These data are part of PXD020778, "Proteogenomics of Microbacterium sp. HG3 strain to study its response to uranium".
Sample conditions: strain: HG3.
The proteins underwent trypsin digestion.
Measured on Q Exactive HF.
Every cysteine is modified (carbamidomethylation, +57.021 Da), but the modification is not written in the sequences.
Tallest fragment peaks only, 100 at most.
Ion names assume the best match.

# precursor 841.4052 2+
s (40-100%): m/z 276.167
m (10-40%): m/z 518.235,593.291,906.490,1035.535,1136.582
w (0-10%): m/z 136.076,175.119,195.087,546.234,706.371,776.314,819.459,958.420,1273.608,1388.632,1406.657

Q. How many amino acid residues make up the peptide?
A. 15 residues long.

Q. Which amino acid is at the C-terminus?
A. That is arginine (R).

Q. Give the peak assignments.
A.
y1 175.119
y2 276.167
y5 593.291
y6 706.371
y7 819.459
y8 906.490
y9 1035.535
y10 1136.582
b5 546.234
b7 776.314
b13 1406.657
b9-H2O 958.420
b12-H2O 1273.608
b13-H2O 1388.632
a5 518.235
internal GH 195.087
immonium Y 136.076

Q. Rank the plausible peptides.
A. YSTGHTESIITTDTR 99%

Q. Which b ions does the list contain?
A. b5, b7 and b13.